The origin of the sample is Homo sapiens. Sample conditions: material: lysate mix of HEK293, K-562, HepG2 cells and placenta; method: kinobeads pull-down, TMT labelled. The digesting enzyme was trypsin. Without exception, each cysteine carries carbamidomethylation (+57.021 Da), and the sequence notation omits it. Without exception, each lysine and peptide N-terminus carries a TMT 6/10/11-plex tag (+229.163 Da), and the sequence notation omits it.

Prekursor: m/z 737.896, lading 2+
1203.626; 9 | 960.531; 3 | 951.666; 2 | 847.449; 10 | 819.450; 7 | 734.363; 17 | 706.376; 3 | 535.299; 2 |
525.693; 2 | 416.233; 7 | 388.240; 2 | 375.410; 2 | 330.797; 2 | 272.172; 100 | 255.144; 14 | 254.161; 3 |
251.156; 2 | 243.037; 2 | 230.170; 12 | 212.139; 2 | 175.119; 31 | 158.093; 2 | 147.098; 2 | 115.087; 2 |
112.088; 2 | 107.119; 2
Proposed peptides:
1) GEFGNLIAGDPR	confident
Molecular formula: C62[13C]4H104N17[15N]O20; Theoretical neutral mass: 1473.7779 Da; Bonds covered: 6 of 11; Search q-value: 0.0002; Cleavage: one end was not made by the enzyme
Explained peaks:
1203.626; 9 b10 | 960.531; 3 b7 | 951.666; 2 ? | 847.449; 10 b6 | 819.450; 7 a6 | 734.363; 17 b5 | 706.376; 3 ? | 535.299; 2 ? |
525.693; 2 ? | 416.233; 7 b2 | 388.240; 2 a2 | 375.410; 2 ? | 330.797; 2 ? | 272.172; 100 y2 | 255.144; 14 y2-NH3 | 254.161; 3 y2-H2O |
251.156; 2 ? | 243.037; 2 ? | 230.170; 12 intact tag | 212.139; 2 ? | 175.119; 31 y1 | 158.093; 2 y1-NH3 | 147.098; 2 ? | 115.087; 2 ? |
112.088; 2 R-NH3 immonium | 107.119; 2 ?